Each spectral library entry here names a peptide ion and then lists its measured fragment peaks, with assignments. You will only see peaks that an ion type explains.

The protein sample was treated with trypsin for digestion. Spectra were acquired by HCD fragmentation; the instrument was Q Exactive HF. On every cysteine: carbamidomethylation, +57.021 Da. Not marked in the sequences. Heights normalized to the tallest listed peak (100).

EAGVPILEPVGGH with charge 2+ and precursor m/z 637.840
110.0715 7 imm H
156.0766 23 y_1
173.0916 12 a_2
183.0763 50 b_2-H2O
183.1489 41 int. PI-CO
197.1283 7 int. VP
201.0867 17 b_2
211.1438 27 int. PI
213.0976 9 y_2
215.1385 6 int. LE-CO
225.1225 3 int. LE-H2O
240.0976 16 b_3-H2O
243.1320 3 int. LE
258.1081 77 b_3
270.1197 24 y_3
311.1707 42 int. PVGG
324.2282 9 int. PIL
329.1816 42 a_4
339.1657 4 b_4-H2O
357.1761 9 b_4
369.1863 3 y_4
411.2249 4 y_8^2
453.2700 15 int. PILE
459.7547 24 y_9^2
466.2404 100 y_5
550.3219 4 int. PILEP
577.2729 14 y_6-H2O
595.2828 11 y_6
649.3878 4 int. PILEPV
708.3676 29 y_7
821.4466 6 y_8
900.4901 4 y_9-H2O
918.5030 89 y_9
Est. probability: 0.99

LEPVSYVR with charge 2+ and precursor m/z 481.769
102.0554 20 imm E
136.0757 15 imm Y
169.1338 73 int. PV-CO
175.1189 17 y_1
197.1285 28 int. PV
215.1392 86 a_2
243.1336 27 b_2
360.7070 48 y_6^2
437.2535 8 y_3
524.2834 94 y_4
623.3514 39 y_5
720.4059 100 y_6
Est. probability: 0.99

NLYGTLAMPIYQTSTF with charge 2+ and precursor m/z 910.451
101.0714 19 imm Q
104.0531 8 imm M
120.0811 33 imm F
136.0756 100 imm Y
161.0921 15 int. TS-CO
166.0862 39 y_1
171.0762 11 int. TS-H2O
183.1486 29 int. PI-CO
189.0869 35 int. TS
200.1392 91 a_2
211.1440 37 int. PI
212.1036 12 int. QT-H2O
228.1342 68 b_2
230.1139 8 int. QT
249.1229 20 y_2-H2O
267.1337 61 y_2
292.1286 53 int. YQ
343.1973 10 int. GTLA
374.2077 24 int. PIY
375.1673 10 int. YQT-H2O
391.1947 35 b_3
393.1743 18 int. YQT
549.2642 8 b_5
603.3123 30 int. PIYQT
644.3346 15 b_6-H2O
645.3279 14 b_6-NH3
662.3489 9 b_6
715.3770 17 b_7-H2O
716.3639 32 b_7-NH3
733.3861 22 b_7
746.3336 8 y_6
846.4138 12 b_8-H2O
847.4056 20 b_8-NH3
864.4254 20 b_8
938.4574 8 y_8-H2O
956.4647 23 y_8
Est. probability: 0.99

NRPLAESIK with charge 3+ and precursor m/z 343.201
102.0554 37 imm E
112.0872 4 imm R-NH3
129.1024 48 y_1-H2O
130.0864 58 y_1-NH3
147.1128 100 y_1
173.0924 12 int. AE-CO
173.1285 32 int. SI-CO
184.6055 8 b_3^2
199.0711 10 int. ES-H2O
201.0870 19 int. AE
201.1234 6 int. SI
217.0813 9 int. ES
254.1246 64 b_2-NH3
260.1966 24 y_2
270.1085 17 int. AES-H2O
271.1511 79 b_2
288.1188 18 int. AES
347.2286 44 y_3
351.1767 21 b_3-NH3
368.2031 19 b_3
453.2932 40 a_4
457.2789 7 y_8^2
458.2606 33 y_4-H2O
464.2606 10 b_4-NH3
476.2709 37 y_4
481.2878 72 b_4
524.3293 13 a_5
529.2990 7 y_5-H2O
547.3083 44 y_5
552.3245 19 b_5
660.3943 6 y_6
Est. probability: 0.99

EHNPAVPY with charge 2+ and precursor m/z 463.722
102.0556 3 a_1
110.0715 7 imm H
136.0758 5 imm Y
249.0974 6 b_2-H2O
267.1084 28 b_2
279.1338 100 y_2
283.1394 5 int. NPA
363.1404 14 b_3-H2O
381.1515 31 b_3
460.1894 3 b_4-H2O
478.2053 3 b_4
531.2315 6 b_5-H2O
549.2411 14 b_5
620.3156 4 a_6
648.3103 14 b_6
Est. probability: 0.95